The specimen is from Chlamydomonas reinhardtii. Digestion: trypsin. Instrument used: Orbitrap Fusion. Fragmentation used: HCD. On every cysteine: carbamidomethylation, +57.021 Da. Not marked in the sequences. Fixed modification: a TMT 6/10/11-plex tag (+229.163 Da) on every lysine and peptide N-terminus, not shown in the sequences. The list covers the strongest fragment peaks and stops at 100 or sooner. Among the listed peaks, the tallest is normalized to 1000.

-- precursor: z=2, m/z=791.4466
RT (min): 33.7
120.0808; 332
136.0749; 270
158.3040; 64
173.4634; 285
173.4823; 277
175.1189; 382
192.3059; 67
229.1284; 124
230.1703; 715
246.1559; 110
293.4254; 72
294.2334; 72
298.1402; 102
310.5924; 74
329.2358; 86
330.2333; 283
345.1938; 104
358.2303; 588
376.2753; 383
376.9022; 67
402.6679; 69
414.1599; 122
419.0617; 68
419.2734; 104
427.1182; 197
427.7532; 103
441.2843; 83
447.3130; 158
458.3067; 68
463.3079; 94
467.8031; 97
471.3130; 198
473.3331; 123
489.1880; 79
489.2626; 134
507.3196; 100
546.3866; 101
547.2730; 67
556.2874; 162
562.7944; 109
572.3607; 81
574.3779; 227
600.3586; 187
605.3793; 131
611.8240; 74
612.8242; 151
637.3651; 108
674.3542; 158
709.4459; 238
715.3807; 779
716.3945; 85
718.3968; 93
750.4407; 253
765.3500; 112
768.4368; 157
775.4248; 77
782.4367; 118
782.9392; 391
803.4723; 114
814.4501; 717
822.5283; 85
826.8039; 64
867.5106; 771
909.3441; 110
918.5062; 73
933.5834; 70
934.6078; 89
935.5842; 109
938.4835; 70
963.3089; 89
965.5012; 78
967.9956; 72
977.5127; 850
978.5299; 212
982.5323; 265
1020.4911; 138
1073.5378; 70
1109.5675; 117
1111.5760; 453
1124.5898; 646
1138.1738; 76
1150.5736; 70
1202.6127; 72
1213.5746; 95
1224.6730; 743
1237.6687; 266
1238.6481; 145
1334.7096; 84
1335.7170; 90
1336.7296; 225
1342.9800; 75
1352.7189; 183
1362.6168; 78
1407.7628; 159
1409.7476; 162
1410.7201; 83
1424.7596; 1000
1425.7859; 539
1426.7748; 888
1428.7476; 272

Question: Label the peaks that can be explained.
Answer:
| m/z | ion |
|---|---|
| 175.1189 | y(1) |
| 246.1559 | y(2) |
| 458.3067 | y(4) |
| 605.3793 | y(5) |
| 768.4368 | y(6) |
| 867.5106 | y(7) |
| 982.5323 | y(8) |
| 1111.5760 | y(9) |
| 556.2874 | y(9)++ |
| 1224.6730 | y(10) |
| 612.8242 | y(10)++ |
| 358.2303 | b(1) |
| 471.3130 | b(2) |
| 600.3586 | b(3) |
| 715.3807 | b(4) |
| 814.4501 | b(5) |
| 977.5127 | b(6) |
| 1124.5898 | b(7) |
| 1237.6687 | b(8) |
| 1336.7296 | b(9) |
| 1407.7628 | b(10) |
| 229.1284 | y(2)-NH3 |
| 441.2843 | y(4)-NH3 |
| 965.5012 | y(8)-NH3 |
| 330.2333 | a(1) |
| 572.3607 | a(3) |
| 782.4367 | p-H2O++ |
| 782.9392 | p-NH3++ |
| 120.0808 | immonium F |
| 136.0749 | immonium Y |
| 230.1703 | intact tag |

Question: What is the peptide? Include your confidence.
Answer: QLEDVYFLVAR (confidence 99%)